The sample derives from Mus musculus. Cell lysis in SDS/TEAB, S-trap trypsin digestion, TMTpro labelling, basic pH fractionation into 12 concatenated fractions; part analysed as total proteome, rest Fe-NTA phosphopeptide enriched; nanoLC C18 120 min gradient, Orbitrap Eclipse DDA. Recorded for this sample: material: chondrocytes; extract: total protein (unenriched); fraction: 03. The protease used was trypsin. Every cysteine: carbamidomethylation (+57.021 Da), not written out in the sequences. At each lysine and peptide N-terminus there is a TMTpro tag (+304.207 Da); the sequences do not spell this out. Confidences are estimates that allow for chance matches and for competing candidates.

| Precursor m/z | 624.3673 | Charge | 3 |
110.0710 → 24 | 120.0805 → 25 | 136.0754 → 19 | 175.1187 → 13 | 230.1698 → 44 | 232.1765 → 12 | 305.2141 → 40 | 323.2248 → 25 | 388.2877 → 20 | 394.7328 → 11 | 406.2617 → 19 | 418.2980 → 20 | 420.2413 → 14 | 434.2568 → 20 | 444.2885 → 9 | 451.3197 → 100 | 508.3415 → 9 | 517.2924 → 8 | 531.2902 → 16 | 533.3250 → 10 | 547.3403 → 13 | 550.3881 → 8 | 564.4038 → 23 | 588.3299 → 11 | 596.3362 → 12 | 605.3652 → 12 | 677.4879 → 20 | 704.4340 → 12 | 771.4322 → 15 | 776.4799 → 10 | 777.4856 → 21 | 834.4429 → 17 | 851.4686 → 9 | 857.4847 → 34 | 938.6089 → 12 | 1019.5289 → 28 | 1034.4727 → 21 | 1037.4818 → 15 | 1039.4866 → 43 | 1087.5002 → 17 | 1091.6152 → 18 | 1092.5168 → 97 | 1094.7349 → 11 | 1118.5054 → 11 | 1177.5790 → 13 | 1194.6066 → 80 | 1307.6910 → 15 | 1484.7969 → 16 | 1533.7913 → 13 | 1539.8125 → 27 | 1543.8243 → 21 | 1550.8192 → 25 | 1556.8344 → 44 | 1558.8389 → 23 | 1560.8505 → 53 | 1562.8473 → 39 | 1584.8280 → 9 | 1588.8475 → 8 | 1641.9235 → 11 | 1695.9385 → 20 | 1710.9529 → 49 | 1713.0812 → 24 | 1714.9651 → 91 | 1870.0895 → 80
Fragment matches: 120.0805 (imm F), 305.2141 (tag ion), 406.2617 (a1), 434.2568 (b1), 451.3197 (y1), 531.2902 (b6-H2O^2), 564.4038 (y2), 677.4879 (y3), 834.4429 (b4-NH3), 851.4686 (b4), 1177.5790 (b7-NH3), 1194.6066 (b7), 1307.6910 (b8)
Best match: EFNRVEDIIK
Reliability: firm, 99%
PTMs: only the fixed ones
Elemental formula: C72[13C]14H141N17[15N]4O24
Theoretical neutral mass: 1870.0809 Da
Mass error: -0.5 ppm
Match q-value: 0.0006
Protein: Collagen alpha-1(XII) chain (Col12a1, Q60847)
Taxon: Mus musculus
Observed mass: 1870.080 Da
Stretches of unproven order: F2-R4, V5-D7